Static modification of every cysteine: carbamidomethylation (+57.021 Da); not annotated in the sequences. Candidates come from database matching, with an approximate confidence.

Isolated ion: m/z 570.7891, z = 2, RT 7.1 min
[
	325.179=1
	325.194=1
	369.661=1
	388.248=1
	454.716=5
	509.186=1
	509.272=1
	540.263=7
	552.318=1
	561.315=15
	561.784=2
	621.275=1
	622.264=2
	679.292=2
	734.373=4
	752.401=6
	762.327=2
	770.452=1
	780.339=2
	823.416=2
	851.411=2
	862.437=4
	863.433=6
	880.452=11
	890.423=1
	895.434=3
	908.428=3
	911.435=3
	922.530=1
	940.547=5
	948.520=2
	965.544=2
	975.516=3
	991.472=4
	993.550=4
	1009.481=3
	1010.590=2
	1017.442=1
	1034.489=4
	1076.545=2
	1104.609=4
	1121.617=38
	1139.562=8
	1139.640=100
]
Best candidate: TKPHCNIGTI
Match probability: 75%
Other possibilities: none of these (prob. 25%)
Measured neutral mass: 1139.564 Da
What each peak is: 369.66: b6++ | 454.72: b8++ | 561.78: precursor-H2O++ | 823.42: a7 | 851.41: b7 | 890.42: b8-H2O | 908.43: b8 | 911.44: y8 | 991.47: b9-H2O | 1009.48: b9

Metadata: The digestion used trypsin.